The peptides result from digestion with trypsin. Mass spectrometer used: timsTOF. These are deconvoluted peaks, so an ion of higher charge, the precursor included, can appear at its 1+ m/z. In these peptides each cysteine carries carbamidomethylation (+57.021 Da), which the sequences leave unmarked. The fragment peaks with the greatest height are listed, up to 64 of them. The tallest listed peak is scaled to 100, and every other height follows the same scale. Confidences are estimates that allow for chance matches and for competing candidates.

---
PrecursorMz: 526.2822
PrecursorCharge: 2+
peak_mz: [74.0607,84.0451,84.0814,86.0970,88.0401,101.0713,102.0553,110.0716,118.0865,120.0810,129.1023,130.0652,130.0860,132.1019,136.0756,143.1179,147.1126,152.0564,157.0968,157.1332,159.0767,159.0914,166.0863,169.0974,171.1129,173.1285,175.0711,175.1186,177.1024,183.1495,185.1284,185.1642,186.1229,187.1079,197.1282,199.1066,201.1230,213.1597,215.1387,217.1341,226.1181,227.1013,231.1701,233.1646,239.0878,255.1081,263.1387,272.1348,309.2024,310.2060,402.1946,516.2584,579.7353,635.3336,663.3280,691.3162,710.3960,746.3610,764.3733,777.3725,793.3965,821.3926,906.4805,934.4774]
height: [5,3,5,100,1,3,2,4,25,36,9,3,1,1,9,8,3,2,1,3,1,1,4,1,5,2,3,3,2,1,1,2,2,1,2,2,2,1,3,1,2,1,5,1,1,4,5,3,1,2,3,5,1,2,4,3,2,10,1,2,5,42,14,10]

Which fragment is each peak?
y1 = 118.0865, y2 = 231.1701, b2 = 272.1348, b4 = 516.2584, b5 = 663.3280, b6 = 764.3733, b7 = 821.3926, b8 = 934.4774, y2-H2O = 213.1597, b2-NH3 = 255.1081, b6-H2O = 746.3610, b7-H2O++ = 402.1946, a1 = 88.0401, a5 = 635.3336, a7 = 793.3965, a8 = 906.4805, int. GL-CO = 143.1179, int. TG = 159.0767, int. GL = 171.1129, Imm-T = 74.0607, Imm-L/I = 86.0970, Imm-F = 120.0810

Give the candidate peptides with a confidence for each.
1) DRPFFTGLV 99%

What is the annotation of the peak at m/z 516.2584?
Ion b4 is the peak at m/z 516.2584: the first 4 residues (DRPF), charge 1+.